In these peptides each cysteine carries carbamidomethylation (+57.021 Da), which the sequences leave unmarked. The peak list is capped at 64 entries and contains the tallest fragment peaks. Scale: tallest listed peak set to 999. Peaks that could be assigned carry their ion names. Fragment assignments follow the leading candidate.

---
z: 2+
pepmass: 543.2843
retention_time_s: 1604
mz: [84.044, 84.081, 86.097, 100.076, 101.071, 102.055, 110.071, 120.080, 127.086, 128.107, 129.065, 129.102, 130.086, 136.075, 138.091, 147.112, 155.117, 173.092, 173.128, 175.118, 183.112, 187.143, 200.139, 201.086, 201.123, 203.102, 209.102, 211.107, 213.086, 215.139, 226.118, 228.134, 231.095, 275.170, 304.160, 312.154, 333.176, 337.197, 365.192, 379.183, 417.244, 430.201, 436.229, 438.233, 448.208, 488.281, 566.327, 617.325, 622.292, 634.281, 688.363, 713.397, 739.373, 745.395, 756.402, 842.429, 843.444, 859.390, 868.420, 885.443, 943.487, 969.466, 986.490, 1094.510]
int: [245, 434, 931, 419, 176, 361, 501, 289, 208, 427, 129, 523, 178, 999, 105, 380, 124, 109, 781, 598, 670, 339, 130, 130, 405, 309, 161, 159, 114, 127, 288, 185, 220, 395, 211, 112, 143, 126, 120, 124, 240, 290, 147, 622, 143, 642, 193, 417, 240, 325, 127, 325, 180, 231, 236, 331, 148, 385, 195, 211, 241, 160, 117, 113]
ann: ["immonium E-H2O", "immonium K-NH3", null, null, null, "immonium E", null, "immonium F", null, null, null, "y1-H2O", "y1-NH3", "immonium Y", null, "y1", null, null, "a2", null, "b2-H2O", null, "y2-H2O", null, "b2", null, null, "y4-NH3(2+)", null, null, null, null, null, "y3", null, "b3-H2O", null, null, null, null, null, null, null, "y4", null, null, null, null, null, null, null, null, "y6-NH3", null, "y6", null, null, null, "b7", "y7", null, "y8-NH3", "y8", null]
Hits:
1. VTEFK(+43.01)YGAK, very low
Neutral mass: 1084.554 Da

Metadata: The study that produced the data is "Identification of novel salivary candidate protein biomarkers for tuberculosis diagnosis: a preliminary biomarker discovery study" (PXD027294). Sample source (organism): Homo sapiens. The sample: material: saliva. Digestion enzyme: trypsin. Setup: Q Exactive, HCD.